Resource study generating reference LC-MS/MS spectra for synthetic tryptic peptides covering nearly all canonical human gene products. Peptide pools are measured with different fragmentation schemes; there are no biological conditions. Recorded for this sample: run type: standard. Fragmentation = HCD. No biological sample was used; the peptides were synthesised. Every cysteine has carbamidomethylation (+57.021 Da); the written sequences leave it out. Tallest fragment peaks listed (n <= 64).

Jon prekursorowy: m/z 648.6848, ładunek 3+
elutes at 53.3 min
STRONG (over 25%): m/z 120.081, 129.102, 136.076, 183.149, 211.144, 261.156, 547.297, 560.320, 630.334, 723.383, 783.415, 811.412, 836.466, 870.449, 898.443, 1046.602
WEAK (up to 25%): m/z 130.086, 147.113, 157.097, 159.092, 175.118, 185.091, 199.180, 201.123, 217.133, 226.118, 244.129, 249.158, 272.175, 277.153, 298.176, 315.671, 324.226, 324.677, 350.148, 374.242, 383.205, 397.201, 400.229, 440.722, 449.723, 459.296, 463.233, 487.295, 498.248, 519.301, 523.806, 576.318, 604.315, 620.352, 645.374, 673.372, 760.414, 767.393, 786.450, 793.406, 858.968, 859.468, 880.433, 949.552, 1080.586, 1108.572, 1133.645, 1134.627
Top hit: RAATFTYSPLLYWINK, 99%
Modifications: none; Error: +1.1 ppm; Matched intensity: 88%; Observed mass: 1943.033 Da
Fragment annotation: 120.08 (F immonium), 129.10 (y1-H2O), 130.09 (y1-NH3), 136.08 (Y immonium), 147.11 (y1), 157.10 (SP-CO internal), 159.09 (W immonium), 183.15 (PL-CO internal), 185.09 (SP internal), 211.14 (PL internal), 244.13 (y2-NH3), 249.16 (LY-CO internal), 261.16 (y2), 277.15 (LY internal), 298.18 (SPL internal), 315.67 (b6-H2O^2), 324.23 (PLL internal), 324.68 (b6^2), 350.15 (YW internal), 374.24 (y3), 383.21 (b4-NH3), 397.20 (b7-H2O^2), 400.23 (b4), 440.72 (b8-H2O^2), 449.72 (b8^2), 463.23 (LYW internal), 487.30 (PLLY internal), 498.25 (b9^2), 519.30 (a5), 523.81 (y8^2), 547.30 (b5), 560.32 (y4), 576.32 (LLYW internal), 630.33 (b6-H2O), 673.37 (PLLYW internal), 723.38 (y5), 783.42 (a7), 793.41 (b7-H2O), 811.41 (b7), 836.47 (y6), 870.45 (a8), 880.43 (b8-H2O), 898.44 (b8), 949.55 (y7), 1046.60 (y8), 1080.59 (a10), 1108.57 (b10), 1133.65 (y9)